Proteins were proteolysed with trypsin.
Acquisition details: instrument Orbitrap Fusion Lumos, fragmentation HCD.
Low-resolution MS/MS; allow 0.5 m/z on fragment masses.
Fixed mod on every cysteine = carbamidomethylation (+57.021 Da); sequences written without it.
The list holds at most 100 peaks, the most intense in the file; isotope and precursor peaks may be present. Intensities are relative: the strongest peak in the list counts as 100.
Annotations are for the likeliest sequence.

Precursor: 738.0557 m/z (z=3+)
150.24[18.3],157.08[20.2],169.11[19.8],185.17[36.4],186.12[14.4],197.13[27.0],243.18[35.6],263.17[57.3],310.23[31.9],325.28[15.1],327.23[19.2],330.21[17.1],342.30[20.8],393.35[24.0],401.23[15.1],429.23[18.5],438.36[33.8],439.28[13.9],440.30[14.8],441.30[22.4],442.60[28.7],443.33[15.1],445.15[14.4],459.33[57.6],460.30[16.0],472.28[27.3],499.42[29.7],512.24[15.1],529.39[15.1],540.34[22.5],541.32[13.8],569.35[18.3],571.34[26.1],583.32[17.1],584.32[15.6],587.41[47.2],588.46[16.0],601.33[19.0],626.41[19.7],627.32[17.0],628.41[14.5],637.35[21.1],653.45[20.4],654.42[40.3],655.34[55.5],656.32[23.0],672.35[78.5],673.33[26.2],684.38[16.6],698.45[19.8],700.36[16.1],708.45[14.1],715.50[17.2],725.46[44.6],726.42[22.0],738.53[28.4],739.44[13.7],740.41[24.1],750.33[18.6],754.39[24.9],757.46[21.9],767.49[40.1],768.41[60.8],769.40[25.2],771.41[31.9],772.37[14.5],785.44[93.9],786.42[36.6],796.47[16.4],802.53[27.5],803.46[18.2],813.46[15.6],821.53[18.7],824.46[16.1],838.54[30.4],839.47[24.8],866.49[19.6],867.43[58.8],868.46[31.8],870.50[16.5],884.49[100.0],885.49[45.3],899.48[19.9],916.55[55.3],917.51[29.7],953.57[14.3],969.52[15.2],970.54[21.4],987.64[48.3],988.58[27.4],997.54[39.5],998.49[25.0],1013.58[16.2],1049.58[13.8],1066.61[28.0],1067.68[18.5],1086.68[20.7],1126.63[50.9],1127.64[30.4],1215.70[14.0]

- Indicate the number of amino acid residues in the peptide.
  Length: 20 residues.

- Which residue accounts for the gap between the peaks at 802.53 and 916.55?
  A difference of 114.02 is observed; it matches asparagine (N), residue mass 114.04.

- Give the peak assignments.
  150.24 y1 | 185.17 b2 | 263.17 y2 | 401.23 a4 | 429.23 b4 | 441.30 y4-H2O | 459.33 y4 | 460.30 y4+i | 569.35 y5-H2O | 587.41 y5 | 588.46 y5+i | 655.34 b6-NH3 | 656.32 b6-NH3+i | 672.35 b6 | 673.33 b6+i | 698.45 y6-NH3 | 715.50 y6 | 757.46 a7 | 768.41 b7-NH3 | 769.40 b7-NH3+i | 771.41 y14^2 | 785.44 b7 | 786.42 b7+i | 802.53 y7 | 803.46 y7+i | 813.46 b15^2 | 866.49 b8-H2O | 867.43 b8-NH3 | 868.46 b8-NH3+i | 884.49 b8 | 885.49 b8+i | 899.48 y8-NH3 | 916.55 y8 | 917.51 y8+i | 969.52 y9-H2O or a9 | 970.54 y9-NH3 | 987.64 y9 | 988.58 y9+i | 997.54 b9 | 998.49 b9+i | 1086.68 y10 | 1126.63 b10 | 1127.64 b10+i | 1215.70 y11

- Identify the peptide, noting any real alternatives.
  IAEDENLVLEVANSQKPVLM
Certainty: confident
Competing matches: nothing close

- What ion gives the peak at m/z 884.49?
  m/z 884.49 is due to b8, that is, the first 8 residues (IAEDENLV), charge 1+.

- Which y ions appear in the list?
  y1, y2, y4, y5, y6, y7, y8, y9, y10, y11 and y14.

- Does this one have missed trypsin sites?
  Zero missed sites.

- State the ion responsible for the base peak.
  The identity of the m/z 884.49 peak is b8: the first 8 residues (IAEDENLV), charge 1+.